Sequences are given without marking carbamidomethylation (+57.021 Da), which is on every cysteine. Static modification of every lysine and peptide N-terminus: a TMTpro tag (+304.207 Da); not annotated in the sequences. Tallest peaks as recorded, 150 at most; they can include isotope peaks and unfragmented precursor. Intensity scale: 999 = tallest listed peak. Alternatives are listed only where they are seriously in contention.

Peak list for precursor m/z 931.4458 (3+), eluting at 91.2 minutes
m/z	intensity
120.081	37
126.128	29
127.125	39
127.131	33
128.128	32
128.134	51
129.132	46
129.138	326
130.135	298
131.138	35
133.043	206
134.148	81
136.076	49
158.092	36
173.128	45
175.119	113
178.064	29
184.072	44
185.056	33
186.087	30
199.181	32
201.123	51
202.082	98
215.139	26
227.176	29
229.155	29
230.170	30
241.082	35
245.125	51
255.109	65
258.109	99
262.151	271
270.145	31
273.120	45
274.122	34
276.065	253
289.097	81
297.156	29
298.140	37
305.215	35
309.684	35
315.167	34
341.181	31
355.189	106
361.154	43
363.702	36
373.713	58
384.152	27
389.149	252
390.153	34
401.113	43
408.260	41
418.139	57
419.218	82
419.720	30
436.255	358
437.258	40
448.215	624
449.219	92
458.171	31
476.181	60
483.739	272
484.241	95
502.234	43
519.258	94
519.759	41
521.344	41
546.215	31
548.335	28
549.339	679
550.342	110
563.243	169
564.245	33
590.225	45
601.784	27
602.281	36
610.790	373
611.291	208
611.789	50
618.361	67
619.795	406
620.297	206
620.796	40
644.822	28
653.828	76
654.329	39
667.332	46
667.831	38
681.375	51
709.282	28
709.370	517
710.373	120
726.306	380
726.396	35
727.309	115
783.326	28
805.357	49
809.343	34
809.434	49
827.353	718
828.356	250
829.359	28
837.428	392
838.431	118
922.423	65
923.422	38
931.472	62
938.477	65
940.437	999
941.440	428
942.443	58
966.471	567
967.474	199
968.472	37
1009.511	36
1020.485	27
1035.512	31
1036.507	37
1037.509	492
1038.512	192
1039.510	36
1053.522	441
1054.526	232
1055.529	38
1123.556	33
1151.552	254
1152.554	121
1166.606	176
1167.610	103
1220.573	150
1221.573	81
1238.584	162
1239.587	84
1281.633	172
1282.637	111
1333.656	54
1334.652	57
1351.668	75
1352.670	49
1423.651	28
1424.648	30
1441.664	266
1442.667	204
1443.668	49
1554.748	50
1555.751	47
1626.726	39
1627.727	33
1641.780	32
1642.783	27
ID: MICQEANSLCDLILTYDGESR
Posterior probability: 0.99
Calculated mass: 2791.3151 Da | Precursor error: +0.2 ppm | Explained intensity: 82% | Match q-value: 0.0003 | Taxon: Mus musculus | Neutral mass: 2791.316 Da | Residues whose order the peaks leave open: G18-E19
Peak annotations: [(175.119, "y1"), (262.151, "y2"), (448.215, "y4"), (563.243, "y5"), (726.306, "y6"), (827.353, "y7"), (940.437, "y8"), (1053.522, "y9"), (1166.606, "y10"), (1281.633, "y11"), (1441.664, "y12"), (1554.748, "y13"), (1641.780, "y14"), (436.255, "b1"), (549.339, "b2"), (709.370, "b3"), (837.428, "b4"), (966.471, "b5"), (1037.509, "b6"), (1151.552, "b7"), (1238.584, "b8"), (1351.668, "b9"), (1626.726, "b11"), (158.092, "y1-NH3"), (245.125, "y2-NH3"), (546.215, "y5-NH3"), (273.120, "y5-H2O^2+"), (709.282, "y6-NH3"), (809.343, "y7-H2O"), (922.423, "y8-H2O"), (1035.512, "y9-H2O"), (1423.651, "y12-H2O"), (1424.648, "y12-NH3"), (1020.485, "b6-NH3"), (1220.573, "b8-H2O"), (1333.656, "b9-H2O"), (1334.652, "b9-NH3"), (408.260, "a1"), (521.344, "a2"), (681.375, "a3"), (809.434, "a4"), (938.477, "a5"), (1009.511, "a6"), (1123.556, "a7"), (173.128, "internal SL-CO"), (184.072, "internal NS-H2O"), (186.087, "internal AN"), (199.181, "internal LI-CO"), (201.123, "internal SL"), (202.082, "internal NS"), (215.139, "internal LT"), (227.176, "internal LI"), (258.109, "internal QE"), (274.122, "internal IC"), (276.065, "internal CD"), (289.097, "internal CQ"), (297.156, "internal NSL-H2O"), (315.167, "internal NSL"), (361.154, "internal SLC"), (389.149, "internal LCD"), (418.139, "internal CQE"), (476.181, "internal SLCD"), (502.234, "internal LCDL"), (133.043, "imm(C(cam))"), (136.076, "imm(Y)"), (305.215, "whole tag"), (126.128, "reporter"), (127.125, "reporter"), (127.131, "reporter"), (128.128, "reporter"), (128.134, "reporter"), (129.132, "reporter"), (129.138, "reporter"), (130.135, "reporter"), (131.138, "reporter"), (134.148, "reporter"), (390.153, "internal LCD iso1"), (437.258, "b1 iso1"), (449.219, "y4 iso1"), (550.342, "b2 iso1"), (564.245, "y5 iso1"), (710.373, "b3 iso1"), (727.309, "y6 iso1"), (828.356, "y7 iso1"), (829.359, "y7 iso2"), (838.431, "b4 iso1"), (923.422, "y8-H2O iso1"), (941.440, "y8 iso1"), (942.443, "y8 iso2"), (967.474, "b5 iso1"), (968.472, "b5 iso2"), (1036.507, "y9-H2O iso1"), (1038.512, "b6 iso1"), (1039.510, "b6 iso2"), (1054.526, "y9 iso1"), (1055.529, "y9 iso2"), (1152.554, "b7 iso1"), (1167.610, "y10 iso1"), (1221.573, "b8-H2O iso1"), (1239.587, "b8 iso1"), (1282.637, "y11 iso1"), (1352.670, "b9 iso1"), (1442.667, "y12 iso1"), (1443.668, "y12 iso2"), (1555.751, "y13 iso1"), (1627.727, "b11 iso1"), (1642.783, "y14 iso1")]

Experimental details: The study's record names Acyrthosiphon pisum and Mus musculus. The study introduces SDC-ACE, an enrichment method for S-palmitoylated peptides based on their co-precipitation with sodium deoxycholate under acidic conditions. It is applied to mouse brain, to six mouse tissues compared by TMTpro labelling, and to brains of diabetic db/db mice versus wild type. Experimental condition: material: tissue membrane protein fraction (pooled TMT mix of six tissues); tmt channels: kidney, heart, brain, liver, brown adipose tissue, white adipose tissue (2 replicates each), tissue mixture; extract: SDC-ACE enriched de-palmitoylated peptides; method: TMTpro labelling, high pH RP fractionation, Orbitrap Exploris 480, HCD; fraction: high pH fraction 05. enzyme=trypsin. The fragments were produced by HCD.